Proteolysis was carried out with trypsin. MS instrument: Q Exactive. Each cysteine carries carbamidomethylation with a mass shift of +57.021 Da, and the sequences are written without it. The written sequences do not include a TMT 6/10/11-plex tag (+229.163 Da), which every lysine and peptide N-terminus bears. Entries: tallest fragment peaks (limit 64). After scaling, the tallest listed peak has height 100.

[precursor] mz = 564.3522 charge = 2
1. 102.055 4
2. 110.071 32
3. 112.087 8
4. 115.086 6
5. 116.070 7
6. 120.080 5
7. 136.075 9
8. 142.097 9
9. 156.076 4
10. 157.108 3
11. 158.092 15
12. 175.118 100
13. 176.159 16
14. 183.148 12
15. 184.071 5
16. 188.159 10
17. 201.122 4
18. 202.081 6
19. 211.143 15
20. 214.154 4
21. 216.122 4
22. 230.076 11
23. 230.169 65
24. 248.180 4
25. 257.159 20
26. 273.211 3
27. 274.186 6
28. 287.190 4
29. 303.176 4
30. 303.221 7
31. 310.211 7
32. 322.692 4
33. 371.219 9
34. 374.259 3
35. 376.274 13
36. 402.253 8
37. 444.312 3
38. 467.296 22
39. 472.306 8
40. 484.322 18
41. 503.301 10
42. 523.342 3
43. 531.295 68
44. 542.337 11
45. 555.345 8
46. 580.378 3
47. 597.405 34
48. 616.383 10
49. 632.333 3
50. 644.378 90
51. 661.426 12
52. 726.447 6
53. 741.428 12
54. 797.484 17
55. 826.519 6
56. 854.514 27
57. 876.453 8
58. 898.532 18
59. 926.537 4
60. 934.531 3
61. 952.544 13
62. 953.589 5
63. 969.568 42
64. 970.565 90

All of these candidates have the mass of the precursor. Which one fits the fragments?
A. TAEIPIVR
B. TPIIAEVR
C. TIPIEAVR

A, peptide TAEIPIVR. Matched b and y ions stand at 12 for A, 5 for B and 5 for C.

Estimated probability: 99%
Interpreted peaks: 175.118 y1; 274.186 y2; 484.322 y4; 597.405 y5; 726.447 y6; 797.484 y7; 402.253 b2; 531.295 b3; 644.378 b4; 741.428 b5; 854.514 b6; 953.589 b7; 157.108 y1-18; 158.092 y1-17; 257.159 y2-17; 467.296 y4-17; 580.378 y5-17; 303.221 a1; 374.259 a2; 503.301 a3; 616.383 a4; 826.519 a6; 555.345 p-18^2+; 183.148 internal-IP-28; 211.143 internal-IP; 310.211 internal-PIV; 102.055 imm E; 112.087 imm R-17; 230.169 cleaved tag